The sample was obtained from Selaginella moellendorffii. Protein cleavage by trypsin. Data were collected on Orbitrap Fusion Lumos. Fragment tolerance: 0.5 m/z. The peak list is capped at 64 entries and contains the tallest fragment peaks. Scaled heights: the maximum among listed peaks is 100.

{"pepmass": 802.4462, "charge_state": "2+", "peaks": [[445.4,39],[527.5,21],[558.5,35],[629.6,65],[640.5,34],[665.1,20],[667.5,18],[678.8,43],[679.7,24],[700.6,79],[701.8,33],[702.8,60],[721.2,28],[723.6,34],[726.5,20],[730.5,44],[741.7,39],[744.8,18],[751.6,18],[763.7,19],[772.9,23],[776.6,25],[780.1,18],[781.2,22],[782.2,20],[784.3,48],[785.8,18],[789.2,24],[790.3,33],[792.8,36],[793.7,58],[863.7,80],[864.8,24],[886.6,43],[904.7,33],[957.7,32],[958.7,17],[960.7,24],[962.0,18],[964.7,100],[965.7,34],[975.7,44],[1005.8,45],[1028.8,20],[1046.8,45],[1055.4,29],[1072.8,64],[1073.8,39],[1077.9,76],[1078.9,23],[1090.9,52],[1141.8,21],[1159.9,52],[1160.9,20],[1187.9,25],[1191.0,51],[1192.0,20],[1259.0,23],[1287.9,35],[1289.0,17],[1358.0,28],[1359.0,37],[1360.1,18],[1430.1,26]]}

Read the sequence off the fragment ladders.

The precursor at m/z 802.4462 with charge 2+ has a neutral mass of 1602.878 Da.

With water plus a proton (19.018) as the starting point, the y ladder from the C-terminus reads:
y(n) 445.4: +426.4 = a gap of unknown composition
y(n) 558.5: +113.1 = L/I
y(n) 629.6: +71.1 = A
y(n) 700.6: +71.0 = A
y(n) 863.7: +163.1 = Y
y(n) 964.7: +101.0 = T
y(n) 1077.9: +113.2 = L/I
y(n) 1191.0: +113.1 = L/I
Mass difference, last y ion to MH+: 412.9 = a gap of unknown composition

Take a proton (1.007) as the start and read the b series from the N-terminus:
b(n) 527.5: +526.5 = a gap of unknown composition
b(n) 640.5: +113.0 = L/I
b(n) 741.7: +101.2 = T
b(n) 904.7: +163.0 = Y
b(n) 975.7: +71.0 = A
b(n) 1046.8: +71.1 = A
b(n) 1159.9: +113.1 = L/I
b(n) 1287.9: +128.0 = K/Q
b(n) 1359.0: +71.1 = A
b(n) 1430.1: +71.1 = A
From the final b ion to the whole peptide (MH+ minus water): 155.8 = R

From these steps alone: [412.9 Da]LLTYAAL(K/Q)AAR. L stands for leucine or isoleucine, which have the same mass.

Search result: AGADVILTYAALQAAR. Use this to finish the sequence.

AGADV weighs 413.191, for the gap of 412.9.
Whole peptide: calculated 1602.873 Da, measured 1602.878.

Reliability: 0.99
Assignments:
- 445.4: y4
- 558.5: y5
- 629.6: y6
- 700.6: y7
- 863.7: y8
- 964.7: y9
- 1077.9: y10
- 1191.0: y11
- 527.5: b6
- 640.5: b7
- 741.7: b8
- 904.7: b9
- 975.7: b10
- 1046.8: b11
- 1159.9: b12
- 1287.9: b13
- 1359.0: b14
- 1430.1: b15
- 723.6: b8-H2O
- 886.6: b9-H2O
- 957.7: b10-H2O
- 1028.8: b11-H2O
- 1141.8: b12-H2O
- 793.7: p-H2O(2+)
- 864.8: y8 iso1
- 958.7: b10-H2O iso1
- 965.7: y9 iso1
- 1078.9: y10 iso1
- 1160.9: b12 iso1
- 1192.0: y11 iso1
- 1289.0: b13 iso1
- 1360.1: b14 iso1